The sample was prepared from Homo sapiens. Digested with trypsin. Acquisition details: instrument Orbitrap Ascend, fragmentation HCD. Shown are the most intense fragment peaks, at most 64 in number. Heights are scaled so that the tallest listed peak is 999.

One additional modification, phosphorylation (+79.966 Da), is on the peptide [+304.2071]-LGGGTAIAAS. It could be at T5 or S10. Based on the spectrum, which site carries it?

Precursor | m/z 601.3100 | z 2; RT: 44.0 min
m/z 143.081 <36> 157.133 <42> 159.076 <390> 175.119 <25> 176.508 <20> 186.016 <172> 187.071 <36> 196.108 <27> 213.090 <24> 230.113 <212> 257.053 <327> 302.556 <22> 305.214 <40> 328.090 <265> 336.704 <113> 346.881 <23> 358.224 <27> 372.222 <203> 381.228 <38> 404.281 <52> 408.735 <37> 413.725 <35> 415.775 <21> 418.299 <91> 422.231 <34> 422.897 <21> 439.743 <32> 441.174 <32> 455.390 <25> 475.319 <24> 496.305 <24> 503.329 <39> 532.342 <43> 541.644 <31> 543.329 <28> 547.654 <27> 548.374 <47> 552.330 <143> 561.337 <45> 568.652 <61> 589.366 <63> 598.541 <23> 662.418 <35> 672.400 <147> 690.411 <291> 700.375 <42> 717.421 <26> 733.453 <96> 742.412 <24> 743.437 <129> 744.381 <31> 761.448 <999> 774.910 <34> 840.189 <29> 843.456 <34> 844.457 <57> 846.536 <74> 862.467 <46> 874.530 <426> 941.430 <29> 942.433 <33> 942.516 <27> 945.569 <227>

There is a fit between y(2) at 257.053, b(6) at 761.448 and b(7) at 874.530 and S10, and none between y(2) at 257.053, b(6) at 761.448 and b(7) at 874.530 and T5. S10 is the modified position, so the peptide reads [+304.2071]-LGGGTAIAAS[+79.9663].

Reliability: secure, 99%
Peak identities: internal-AA = 143.081, y(2)-H3PO4 = 159.076, y(1) = 186.016, y(3)-H3PO4 = 230.113, y(2) = 257.053, tag ion = 305.214, y(3) = 328.090, b(1) = 418.299, y(4) = 441.174, b(2) = 475.319, b(3) = 532.342, b(4) = 589.366, a(5) = 662.418, b(5)-H2O = 672.400, b(5) = 690.411, a(6) = 733.453, b(6)-H2O = 743.437, b(6) = 761.448, a(7) = 846.536, b(7) = 874.530, b(8) = 945.569